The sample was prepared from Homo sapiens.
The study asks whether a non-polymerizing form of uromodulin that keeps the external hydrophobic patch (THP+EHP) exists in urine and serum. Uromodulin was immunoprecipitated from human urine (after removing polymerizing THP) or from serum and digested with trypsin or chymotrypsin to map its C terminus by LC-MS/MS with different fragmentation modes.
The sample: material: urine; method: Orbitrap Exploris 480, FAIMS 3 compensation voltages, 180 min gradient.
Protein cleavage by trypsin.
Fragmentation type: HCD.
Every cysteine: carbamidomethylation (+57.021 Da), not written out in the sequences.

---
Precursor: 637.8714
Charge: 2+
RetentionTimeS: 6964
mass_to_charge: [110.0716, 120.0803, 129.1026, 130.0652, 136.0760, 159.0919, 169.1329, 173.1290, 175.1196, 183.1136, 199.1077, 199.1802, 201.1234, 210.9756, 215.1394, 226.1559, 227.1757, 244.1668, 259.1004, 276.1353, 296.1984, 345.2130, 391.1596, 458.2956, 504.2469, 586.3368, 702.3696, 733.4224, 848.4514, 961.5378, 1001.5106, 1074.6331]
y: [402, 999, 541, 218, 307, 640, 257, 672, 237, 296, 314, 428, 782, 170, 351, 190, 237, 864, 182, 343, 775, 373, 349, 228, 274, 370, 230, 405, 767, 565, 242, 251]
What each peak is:
imm. F	120.0803
y1-H2O	129.1026
a2	173.1290
b2-H2O	183.1136
internal TP	199.1077
internal LL-CO	199.1802
b2	201.1234
internal IT	215.1394
y2-H2O	226.1559
internal LL	227.1757
y2	244.1668
internal FQ	276.1353
b3-H2O	296.1984
y3	345.2130
internal DFQ	391.1596
y4	458.2956
internal LDFQ	504.2469
y6	733.4224
y7	848.4514
y8	961.5378
y9	1074.6331
Best candidate: LSLLDFQITPK (0.99)
Molecular formula: C60H99N13O17
Monoisotopic mass: 1273.7282 Da
Mass error: +0.0 ppm
Cleavages seen: 7 of 10
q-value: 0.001
Protein: Cholesteryl ester transfer protein (CETP, P11597)
Position in protein: 399-409
Organism: Homo sapiens
Measured neutral mass: 1273.728 Da
Order taken from the database: L1-S2, F6-Q7, P10-K11